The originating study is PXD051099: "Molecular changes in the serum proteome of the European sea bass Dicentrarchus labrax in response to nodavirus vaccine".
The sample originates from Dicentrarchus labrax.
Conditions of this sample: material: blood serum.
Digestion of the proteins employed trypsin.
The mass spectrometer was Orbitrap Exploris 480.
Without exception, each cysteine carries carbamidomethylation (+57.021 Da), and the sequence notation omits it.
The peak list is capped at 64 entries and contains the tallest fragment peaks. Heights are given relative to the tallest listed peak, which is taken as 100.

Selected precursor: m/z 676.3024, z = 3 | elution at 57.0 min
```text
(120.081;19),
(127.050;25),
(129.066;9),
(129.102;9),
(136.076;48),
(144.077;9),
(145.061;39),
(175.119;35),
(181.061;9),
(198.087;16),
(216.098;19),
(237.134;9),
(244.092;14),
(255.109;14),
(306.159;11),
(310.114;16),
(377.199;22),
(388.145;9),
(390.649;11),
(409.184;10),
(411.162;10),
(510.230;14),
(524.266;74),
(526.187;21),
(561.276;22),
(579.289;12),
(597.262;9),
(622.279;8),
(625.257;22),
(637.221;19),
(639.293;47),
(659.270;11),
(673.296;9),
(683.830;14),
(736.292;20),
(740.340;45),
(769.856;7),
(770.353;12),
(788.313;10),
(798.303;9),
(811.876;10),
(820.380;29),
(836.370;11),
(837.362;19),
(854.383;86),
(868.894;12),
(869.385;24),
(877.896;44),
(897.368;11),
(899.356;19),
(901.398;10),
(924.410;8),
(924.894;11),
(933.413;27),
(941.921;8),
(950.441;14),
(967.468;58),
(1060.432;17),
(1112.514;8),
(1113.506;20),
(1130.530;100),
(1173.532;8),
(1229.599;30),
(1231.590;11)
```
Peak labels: 120.08: imm F; 127.05: b2-H2O; 136.08: imm Y; 145.06: b2; 175.12: y1; 198.09: int(SQ-H2O); 216.10: int(SQ); 237.13: int(HV); 244.09: int(QD); 255.11: b3-H2O; 306.16: y2; 310.11: int(GDH); 377.20: y3; 388.15: b4; 390.65: b8-H2O++; 409.18: int(GDHV); 411.16: int(TGDH); 524.27: y4; 639.29: y5; 683.83: y11++; 740.34: y6; 769.86: y13++; 770.35: y13++ isotope; 798.30: b8; 820.38: y14++; 836.37: y7-H2O; 837.36: y7-NH3; 854.38: y7; 868.89: y15-H2O++; 869.39: y15-NH3++; 877.90: y15++; 897.37: b9; 933.41: y16-NH3++; 941.92: y16++; 950.44: y8-NH3; 967.47: y8; 1060.43: b10; 1112.51: y9-H2O; 1113.51: y9-NH3; 1130.53: y9; 1229.60: y10
Putative peptide: GSQDTGDHVYLNTDFAMR
P(correct): 99%
Chemical formula: C85H127N25O31S; Monoisotopic mass: 2025.8851 Da; Precursor mass error: +0.2 ppm; Neutral mass: 2025.885 Da